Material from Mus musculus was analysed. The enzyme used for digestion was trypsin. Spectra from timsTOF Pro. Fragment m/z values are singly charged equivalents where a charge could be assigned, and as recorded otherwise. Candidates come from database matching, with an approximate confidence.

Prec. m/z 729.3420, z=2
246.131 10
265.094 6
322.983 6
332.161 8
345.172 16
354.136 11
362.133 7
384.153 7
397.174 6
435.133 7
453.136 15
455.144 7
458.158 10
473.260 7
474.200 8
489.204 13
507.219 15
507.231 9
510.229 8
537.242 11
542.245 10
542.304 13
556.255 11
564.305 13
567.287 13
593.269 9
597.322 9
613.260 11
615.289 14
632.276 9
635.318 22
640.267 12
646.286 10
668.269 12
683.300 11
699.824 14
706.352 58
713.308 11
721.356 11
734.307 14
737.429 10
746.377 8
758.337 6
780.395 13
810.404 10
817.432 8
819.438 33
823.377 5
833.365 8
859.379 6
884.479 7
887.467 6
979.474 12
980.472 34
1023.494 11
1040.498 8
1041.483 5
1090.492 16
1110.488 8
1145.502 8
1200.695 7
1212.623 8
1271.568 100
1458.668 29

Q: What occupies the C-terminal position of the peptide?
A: Lysine (K)

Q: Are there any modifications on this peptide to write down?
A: Yes, it carries carbamidomethylation on C5 and carbamidomethylation on C10.

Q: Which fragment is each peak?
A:
332.161 b_3-H2O
345.172 y_6-NH3²⁺
474.200 internal-EC[Carbamidomethyl]IA
489.204 y_4-H2O
507.219 y_4
635.318 y_5
706.352 y_6
734.307 b_6-H2O
819.438 y_7
823.377 b_7
979.474 y_8
1090.492 y_9-H2O
1271.568 y_10

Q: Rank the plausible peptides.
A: SVYEC[Carbamidomethyl]IAKAC[Carbamidomethyl]EK
Reliability: 0.99

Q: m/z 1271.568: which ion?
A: m/z 1271.568, ion y_10, the last 10 residues (YECIAKACEK), charge 1+.